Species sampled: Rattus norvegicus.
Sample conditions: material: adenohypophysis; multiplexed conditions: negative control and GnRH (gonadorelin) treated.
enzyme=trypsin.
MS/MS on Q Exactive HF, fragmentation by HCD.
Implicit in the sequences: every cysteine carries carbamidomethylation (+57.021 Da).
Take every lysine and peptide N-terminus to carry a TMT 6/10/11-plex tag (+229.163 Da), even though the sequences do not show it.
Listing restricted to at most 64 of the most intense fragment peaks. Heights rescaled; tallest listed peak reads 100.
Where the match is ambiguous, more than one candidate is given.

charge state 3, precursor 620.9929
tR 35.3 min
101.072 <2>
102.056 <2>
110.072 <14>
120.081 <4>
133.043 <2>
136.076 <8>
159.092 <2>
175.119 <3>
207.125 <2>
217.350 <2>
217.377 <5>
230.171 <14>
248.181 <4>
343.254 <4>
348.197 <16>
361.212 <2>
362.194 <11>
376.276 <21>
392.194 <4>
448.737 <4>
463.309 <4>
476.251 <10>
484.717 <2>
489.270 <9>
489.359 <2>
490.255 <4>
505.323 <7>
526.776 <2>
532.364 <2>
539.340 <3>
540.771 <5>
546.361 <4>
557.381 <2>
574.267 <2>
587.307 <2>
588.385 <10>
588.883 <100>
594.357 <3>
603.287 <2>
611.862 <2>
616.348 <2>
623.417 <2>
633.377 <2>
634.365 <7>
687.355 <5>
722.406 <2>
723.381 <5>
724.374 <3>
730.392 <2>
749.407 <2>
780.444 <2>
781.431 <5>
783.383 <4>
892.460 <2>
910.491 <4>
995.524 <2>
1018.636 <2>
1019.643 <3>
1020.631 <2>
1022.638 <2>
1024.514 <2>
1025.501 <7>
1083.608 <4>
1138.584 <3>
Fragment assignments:
y1 376.276
whole tag 230.171
immonium H 110.072
b4 2+ 362.194
b6 2+ 476.251
b2 489.270
y6 1025.501
y2 505.323
y3 634.365
y4 781.431
b7 2+ 540.771
b4 723.381
immonium F 120.081
y7 1138.584
immonium Q 101.072
immonium E 102.056
b1 361.212
y5-H2O 892.460
y3-H2O 616.348
Match: MQPHLDEFQ[Deamidated]EK
Confidence: 98%
Modifications: deamidation on Q9; Molecular formula: C77[13C]8H131N17[15N]2O25S; Intensity explained: 35%; Cleavages seen: 9 of 10; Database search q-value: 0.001; Protein match: Apolipoprotein A-I (Apoa1, P04639); Location: 120-130; Protein's organism: Rattus norvegicus; Observed mass: 1859.957 Da; Residues the ladder does not order: P3-H4